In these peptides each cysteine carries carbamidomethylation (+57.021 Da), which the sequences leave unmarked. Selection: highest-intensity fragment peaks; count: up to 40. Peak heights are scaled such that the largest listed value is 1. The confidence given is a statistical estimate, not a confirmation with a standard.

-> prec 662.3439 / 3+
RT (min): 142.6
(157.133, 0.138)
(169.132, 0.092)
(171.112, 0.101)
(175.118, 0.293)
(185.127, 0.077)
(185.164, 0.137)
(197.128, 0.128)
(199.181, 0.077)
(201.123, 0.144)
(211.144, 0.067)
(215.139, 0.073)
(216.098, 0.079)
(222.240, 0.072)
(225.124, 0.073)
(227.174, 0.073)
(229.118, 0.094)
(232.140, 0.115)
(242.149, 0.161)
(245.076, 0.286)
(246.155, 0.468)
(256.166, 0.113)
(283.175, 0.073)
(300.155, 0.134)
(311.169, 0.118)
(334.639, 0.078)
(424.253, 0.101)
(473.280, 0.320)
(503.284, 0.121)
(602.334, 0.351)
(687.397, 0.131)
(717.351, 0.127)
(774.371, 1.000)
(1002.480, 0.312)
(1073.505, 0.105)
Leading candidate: GGTLLIDEIADIGDELQGR
Chance of being right: 99%
Lower-ranked matches: none found
Molecular formula: C84H141N23O32
Theoretical neutral mass: 1984.0113 Da
Precursor mass error: -0.7 ppm
Matched intensity: 70%
Backbone bonds with an ion: 8 of 18
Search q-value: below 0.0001
Protein's organism: Ruegeria pomeroyi
Measured neutral mass: 1984.010 Da
Residues whose order the peaks leave open: G1-T3, L4-I9, D11-I12, D14-E15, L16-Q17
Peak identities:
(157.133, 0.138) = IA-CO internal
(169.132, 0.092) = unknown
(171.112, 0.101) = IG internal
(175.118, 0.293) = y1
(185.127, 0.077) = IA internal
(185.164, 0.137) = unknown
(197.128, 0.128) = TL-H2O internal
(199.181, 0.077) = LL-CO internal
(201.123, 0.144) = ID-CO internal
(211.144, 0.067) = unknown
(215.139, 0.073) = TL internal
(216.098, 0.079) = b3
(222.240, 0.072) = unknown
(225.124, 0.073) = unknown
(227.174, 0.073) = LL internal
(229.118, 0.094) = ID internal
(232.140, 0.115) = y2
(242.149, 0.161) = LQ internal
(245.076, 0.286) = DE internal
(246.155, 0.468) = unknown
(256.166, 0.113) = unknown
(283.175, 0.073) = unknown
(300.155, 0.134) = IAD internal
(311.169, 0.118) = b4-H2O
(334.639, 0.078) = unknown
(424.253, 0.101) = b5-H2O
(473.280, 0.320) = y4
(503.284, 0.121) = unknown
(602.334, 0.351) = unknown
(687.397, 0.131) = unknown
(717.351, 0.127) = y6
(774.371, 1.000) = y7
(1002.480, 0.312) = y9
(1073.505, 0.105) = y10

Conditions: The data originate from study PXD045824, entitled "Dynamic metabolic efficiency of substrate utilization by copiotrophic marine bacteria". The study covers Alteromonas macleodii and Ruegeria pomeroyi DSS-3. Recorded for this sample: strain: DSS-3; material: cells; medium: acetate. The protein sample was treated with trypsin for digestion. Instrument: Orbitrap Fusion.